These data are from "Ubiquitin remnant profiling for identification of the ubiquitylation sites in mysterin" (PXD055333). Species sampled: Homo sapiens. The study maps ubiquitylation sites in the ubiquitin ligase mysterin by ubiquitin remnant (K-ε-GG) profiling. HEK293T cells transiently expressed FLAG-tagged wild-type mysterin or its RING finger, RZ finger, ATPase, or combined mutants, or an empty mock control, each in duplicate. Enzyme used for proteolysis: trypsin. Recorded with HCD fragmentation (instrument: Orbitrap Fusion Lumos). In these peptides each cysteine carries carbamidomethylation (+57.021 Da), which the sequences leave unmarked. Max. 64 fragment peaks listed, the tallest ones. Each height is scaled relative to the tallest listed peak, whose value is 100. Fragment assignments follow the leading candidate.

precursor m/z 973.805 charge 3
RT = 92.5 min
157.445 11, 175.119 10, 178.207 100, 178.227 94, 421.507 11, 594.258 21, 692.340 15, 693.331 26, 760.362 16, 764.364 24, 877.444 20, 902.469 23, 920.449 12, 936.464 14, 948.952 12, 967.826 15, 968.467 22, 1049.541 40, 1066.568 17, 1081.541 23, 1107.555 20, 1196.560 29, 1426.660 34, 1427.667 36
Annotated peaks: y5 = 594.258, y6 = 693.331, y7 = 764.364, y8 = 877.444, y10 = 1081.541, y11 = 1196.560, y13 = 1426.660, b6 = 692.340, b8 = 902.469, b9 = 1049.541, y13 13C = 1427.667
Suggested sequence: DTYGVRPLFK[GG]AMTEDGFLAVCSEAK, probable
Mods: a diglycine remnant of ubiquitin on K10 | Chemical formula: C128H199N33O41S2 | Share of listed intensity explained: 45% | Protein: Asparagine synthetase [glutamine-hydrolyzing] (ASNS, P08243) | Taxon: Homo sapiens | Precursor neutral mass: 2918.393 Da | Residues whose order the peaks leave open: D1-R6, P7-L8, K10-M12, T13-E14, G16-F17, C21-K25